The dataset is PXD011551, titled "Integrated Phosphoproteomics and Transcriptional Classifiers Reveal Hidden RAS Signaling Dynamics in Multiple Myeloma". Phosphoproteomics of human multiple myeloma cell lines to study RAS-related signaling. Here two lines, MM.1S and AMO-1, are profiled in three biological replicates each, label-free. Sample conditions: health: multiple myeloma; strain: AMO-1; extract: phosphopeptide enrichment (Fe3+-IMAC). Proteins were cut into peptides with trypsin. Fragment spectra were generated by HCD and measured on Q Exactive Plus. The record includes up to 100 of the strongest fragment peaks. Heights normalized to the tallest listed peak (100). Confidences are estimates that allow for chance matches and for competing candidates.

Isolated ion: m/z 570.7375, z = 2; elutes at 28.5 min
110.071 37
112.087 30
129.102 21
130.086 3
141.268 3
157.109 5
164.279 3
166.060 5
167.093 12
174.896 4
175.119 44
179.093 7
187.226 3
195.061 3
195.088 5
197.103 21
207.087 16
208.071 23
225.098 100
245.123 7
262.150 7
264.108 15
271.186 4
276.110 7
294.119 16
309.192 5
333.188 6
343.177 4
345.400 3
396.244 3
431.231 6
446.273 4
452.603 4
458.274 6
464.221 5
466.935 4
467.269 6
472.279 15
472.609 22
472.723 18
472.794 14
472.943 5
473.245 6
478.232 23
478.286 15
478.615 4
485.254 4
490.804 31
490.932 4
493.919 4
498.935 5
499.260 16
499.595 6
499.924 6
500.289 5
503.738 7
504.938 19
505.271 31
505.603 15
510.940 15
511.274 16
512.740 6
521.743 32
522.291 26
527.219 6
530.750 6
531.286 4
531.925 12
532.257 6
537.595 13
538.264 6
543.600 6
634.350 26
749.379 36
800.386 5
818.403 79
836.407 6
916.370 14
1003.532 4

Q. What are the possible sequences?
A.
  SHS(+79.97)DTSIASR (confident)

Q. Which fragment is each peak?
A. 110.07 (immonium H), 112.09 (immonium R-NH3), 157.11 (y1-H2O), 175.12 (y1), 197.10 (a2), 207.09 (b2-H2O), 225.10 (b2), 245.12 (y2-NH3), 262.15 (y2), 294.12 (b3-H3PO4), 333.19 (y3), 446.27 (y4), 478.23 (y9-H3PO4²⁺), 521.74 (parent-H3PO4²⁺), 527.22 (y9²⁺), 634.35 (y6), 749.38 (y7), 818.40 (y8-H3PO4), 916.37 (y8)

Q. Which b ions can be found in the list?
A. b2.

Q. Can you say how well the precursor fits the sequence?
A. The error is -0.3 ppm relative to the theoretical m/z of 570.7377.

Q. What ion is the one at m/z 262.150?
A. Identity of m/z 262.150: y2 - the last 2 residues (SR), charge 1+.

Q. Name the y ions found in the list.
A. y1, y2, y3, y4, y6, y7, y8 and y9.